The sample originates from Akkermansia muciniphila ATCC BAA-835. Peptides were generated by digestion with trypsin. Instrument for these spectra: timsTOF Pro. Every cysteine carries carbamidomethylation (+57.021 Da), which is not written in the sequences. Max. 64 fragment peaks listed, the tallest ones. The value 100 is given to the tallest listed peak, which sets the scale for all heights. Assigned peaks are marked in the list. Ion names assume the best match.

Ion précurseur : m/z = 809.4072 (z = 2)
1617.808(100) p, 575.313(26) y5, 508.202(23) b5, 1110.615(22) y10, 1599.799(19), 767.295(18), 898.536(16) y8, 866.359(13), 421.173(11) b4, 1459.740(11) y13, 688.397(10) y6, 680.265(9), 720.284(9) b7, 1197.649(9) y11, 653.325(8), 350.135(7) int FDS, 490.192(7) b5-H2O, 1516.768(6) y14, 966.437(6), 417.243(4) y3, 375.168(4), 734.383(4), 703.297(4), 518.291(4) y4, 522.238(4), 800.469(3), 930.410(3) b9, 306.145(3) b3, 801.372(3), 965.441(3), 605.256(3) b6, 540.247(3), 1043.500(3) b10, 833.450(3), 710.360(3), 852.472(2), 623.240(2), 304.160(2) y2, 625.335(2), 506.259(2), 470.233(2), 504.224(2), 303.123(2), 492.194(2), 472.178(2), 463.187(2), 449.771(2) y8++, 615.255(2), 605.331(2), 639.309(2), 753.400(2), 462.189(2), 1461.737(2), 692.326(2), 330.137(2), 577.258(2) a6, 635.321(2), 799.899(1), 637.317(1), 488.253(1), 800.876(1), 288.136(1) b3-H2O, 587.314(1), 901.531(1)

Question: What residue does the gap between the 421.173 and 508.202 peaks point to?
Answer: Difference 87.029, in line with serine (S) (residue mass 87.032).

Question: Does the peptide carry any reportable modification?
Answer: No modification to report.

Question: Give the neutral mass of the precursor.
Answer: In daltons, 1616.800, from (m/z − 1.00728) × 2.

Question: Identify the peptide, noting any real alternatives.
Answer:
- TGFDSPDPLLGTIER (0.99)
Apparently also in the isolation window: FSFSALVVSGDM(ox)EGR, 2+, precursor 809.38. Ions: b5 = 540.247 | y5 = 623.240 | b6 = 653.325 | y6 = 680.265 | y7 = 767.295